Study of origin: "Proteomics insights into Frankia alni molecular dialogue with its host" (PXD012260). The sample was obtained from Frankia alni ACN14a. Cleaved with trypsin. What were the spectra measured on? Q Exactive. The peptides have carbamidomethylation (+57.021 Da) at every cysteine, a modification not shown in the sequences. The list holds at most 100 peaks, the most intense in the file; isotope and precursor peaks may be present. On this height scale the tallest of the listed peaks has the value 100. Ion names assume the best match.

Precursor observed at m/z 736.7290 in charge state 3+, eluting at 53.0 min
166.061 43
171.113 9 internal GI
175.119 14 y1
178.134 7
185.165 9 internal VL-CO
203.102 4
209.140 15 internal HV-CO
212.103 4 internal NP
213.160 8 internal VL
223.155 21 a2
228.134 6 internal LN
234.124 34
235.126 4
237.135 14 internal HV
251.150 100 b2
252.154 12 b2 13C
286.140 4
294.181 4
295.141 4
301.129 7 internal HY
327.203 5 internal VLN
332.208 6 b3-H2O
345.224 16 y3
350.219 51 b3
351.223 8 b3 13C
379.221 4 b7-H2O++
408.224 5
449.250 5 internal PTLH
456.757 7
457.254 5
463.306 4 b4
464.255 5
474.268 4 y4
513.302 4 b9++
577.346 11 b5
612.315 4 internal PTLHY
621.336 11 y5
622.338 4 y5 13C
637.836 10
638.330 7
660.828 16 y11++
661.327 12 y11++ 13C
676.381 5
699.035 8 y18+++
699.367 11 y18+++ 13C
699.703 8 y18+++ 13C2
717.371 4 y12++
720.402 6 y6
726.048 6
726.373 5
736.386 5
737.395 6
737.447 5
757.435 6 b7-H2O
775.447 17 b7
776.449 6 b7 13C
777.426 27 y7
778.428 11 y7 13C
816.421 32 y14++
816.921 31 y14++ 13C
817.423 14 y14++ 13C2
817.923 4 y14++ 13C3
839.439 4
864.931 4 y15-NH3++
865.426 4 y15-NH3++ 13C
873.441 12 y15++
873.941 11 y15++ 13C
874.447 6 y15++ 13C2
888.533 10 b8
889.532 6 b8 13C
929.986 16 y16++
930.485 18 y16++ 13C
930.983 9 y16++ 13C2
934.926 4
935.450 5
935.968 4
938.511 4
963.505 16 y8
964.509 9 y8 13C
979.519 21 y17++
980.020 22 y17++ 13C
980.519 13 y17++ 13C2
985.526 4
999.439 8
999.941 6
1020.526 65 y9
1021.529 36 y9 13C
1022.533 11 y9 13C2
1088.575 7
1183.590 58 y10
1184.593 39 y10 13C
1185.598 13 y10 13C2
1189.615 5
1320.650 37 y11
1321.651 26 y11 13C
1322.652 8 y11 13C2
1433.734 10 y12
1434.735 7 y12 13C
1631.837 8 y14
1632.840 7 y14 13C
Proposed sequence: IHVLNPTLHYGWGVFEGIR
Match probability: 99%
Modified residues: none | Calculated monoisotopic mass: 2207.1640 Da | Mass error: +0.5 ppm | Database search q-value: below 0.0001 | Source protein: Branched-chain-amino-acid aminotransferase (ilvE, Q0RDJ5) | Position in protein: 13-31 | Order not fixed by the main ion series: P6-T7, G17-I18